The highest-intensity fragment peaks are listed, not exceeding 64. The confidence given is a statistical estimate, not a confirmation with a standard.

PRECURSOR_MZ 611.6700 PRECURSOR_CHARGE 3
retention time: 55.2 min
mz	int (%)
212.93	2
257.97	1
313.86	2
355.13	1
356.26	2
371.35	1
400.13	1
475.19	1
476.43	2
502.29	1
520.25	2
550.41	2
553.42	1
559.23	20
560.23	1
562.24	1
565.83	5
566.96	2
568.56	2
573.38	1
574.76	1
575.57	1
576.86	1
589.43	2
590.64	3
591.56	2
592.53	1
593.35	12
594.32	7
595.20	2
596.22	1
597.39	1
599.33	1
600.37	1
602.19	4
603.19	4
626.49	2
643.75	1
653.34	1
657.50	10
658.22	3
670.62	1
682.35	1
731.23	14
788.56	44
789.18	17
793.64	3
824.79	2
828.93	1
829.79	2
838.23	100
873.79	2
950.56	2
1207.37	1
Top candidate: SAVDFALQM(+15.99)LDPLLKR (secure, 99%)
Chemical formula: C82H137N21O24S
Monoisotopic mass: 1831.9866 Da
Cleavages seen: 5 of 15
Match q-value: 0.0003
Protein: Uncharacterized protein (Tb11.01.2460, Q383L0)
Protein positions: 123-138
Organism: Trypanosoma brucei
Order taken from the database: S1-A2, A6-D11, P12-R16
Interpreted peaks:
mz,ion
520.25,b5
559.23,y14^3
626.49,y5
657.50,y11^2
731.23,y12^2
788.56,y13^2
838.23,y14^2

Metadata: The sample material stems from Trypanosoma brucei. Recorded for this sample: material: bloodstream-form cells, affinity-purified protein complexes; extract: tandem affinity purification eluate. Enzymatic digestion was performed using trypsin. MS2 spectra: CID, acquired on LTQ Orbitrap. Fragment tolerance: 0.5 m/z.